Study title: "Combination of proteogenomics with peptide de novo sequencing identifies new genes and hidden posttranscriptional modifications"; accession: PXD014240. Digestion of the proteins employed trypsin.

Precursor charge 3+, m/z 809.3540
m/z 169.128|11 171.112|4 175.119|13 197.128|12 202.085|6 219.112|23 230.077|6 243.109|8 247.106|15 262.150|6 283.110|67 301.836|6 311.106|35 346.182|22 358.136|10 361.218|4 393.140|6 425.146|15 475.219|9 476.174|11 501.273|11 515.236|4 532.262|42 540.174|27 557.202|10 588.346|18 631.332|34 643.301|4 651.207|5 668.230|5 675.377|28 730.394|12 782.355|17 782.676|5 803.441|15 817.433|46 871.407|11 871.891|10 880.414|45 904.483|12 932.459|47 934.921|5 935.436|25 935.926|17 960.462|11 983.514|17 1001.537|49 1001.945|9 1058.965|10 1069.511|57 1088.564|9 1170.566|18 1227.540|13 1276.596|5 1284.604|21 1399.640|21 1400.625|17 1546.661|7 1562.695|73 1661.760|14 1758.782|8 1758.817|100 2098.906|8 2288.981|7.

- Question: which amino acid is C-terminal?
  It is arginine (R).

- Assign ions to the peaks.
  175.119 = y1, 197.128 = int(PV), 230.077 = int(ND), 247.106 = b2-CH4SO, 283.110 = a2, 311.106 = b2, 346.182 = y3, 358.136 = int(NDQ), 393.140 = int(YND), 425.146 = b3, 475.219 = int(PVYD), 476.174 = b4-CH4SO, 515.236 = y4-NH3, 532.262 = y4, 540.174 = b4, 631.332 = y5, 651.207 = b5-NH3, 668.230 = b5, 730.394 = y6, 817.433 = y7, 871.407 = y15-NH3(2+), 932.459 = y8, 934.921 = y16-H2O(2+), 935.436 = y16-NH3(2+), 1069.511 = y9, 1170.566 = y10, 1284.604 = y11, 1399.640 = y12, 1562.695 = y13, 1661.760 = y14, 1758.817 = y15, 2098.906 = y18-NH3

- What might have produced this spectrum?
  M(ox)YNDQPVYDNTHDSVVWGNR
Confidence: 0.99
Likely also present: LSSTYGQLESGDTSPTQSGAVVSR, 3+, precursor 809.73. Ions: 262.150 = y2, 361.218 = y3, 588.346 = y6, 675.377 = y7, 803.441 = y8, 904.483 = y9, 1001.537 = y10, 1088.564 = y11